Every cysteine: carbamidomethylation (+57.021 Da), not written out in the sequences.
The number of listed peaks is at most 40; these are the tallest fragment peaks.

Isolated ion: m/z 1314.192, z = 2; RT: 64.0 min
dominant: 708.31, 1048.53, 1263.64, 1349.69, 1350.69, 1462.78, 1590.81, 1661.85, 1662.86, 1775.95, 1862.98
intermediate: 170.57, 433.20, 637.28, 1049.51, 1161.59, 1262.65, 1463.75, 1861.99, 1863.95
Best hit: TTSYSLLSIAQLSTLNLLACGSSAR
Est. probability: 90%
Runners-up: none
Mods: only the fixed ones
Chemical formula: C112H191N31O39S
Calculated mass: 2626.3636 Da
Share of listed intensity explained: 75%
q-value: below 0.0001
Protein's organism: Saccharomyces cerevisiae
Observed mass: 2626.369 Da
Peak labels:
m/z 1662.86: y16 M+1
m/z 1350.69: y13 M+1
m/z 1349.69: y13
m/z 1661.85: y16
m/z 1590.81: y15
m/z 1263.64: y24^2+
m/z 1462.78: y14
m/z 1048.53: y10
m/z 708.31: y7
m/z 637.28: y6
m/z 1861.99: y18
m/z 1262.65: y12
m/z 1161.59: y11

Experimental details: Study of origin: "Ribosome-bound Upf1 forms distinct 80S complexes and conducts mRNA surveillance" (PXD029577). The origin of the sample is Saccharomyces cerevisiae. RNase I-digested lysates; anti-FLAG immunopurification of ribosomes; sucrose cushion pelleting; short SDS-PAGE, in-gel trypsin digestion; nanoLC C18 reversed-phase, 60 min gradient; data-dependent HCD MS/MS on Orbitrap Fusion Lumos or Q Exactive. Experimental condition: method: Orbitrap Fusion Lumos, C-terminal FLAG tag dataset. Digestion protease: trypsin.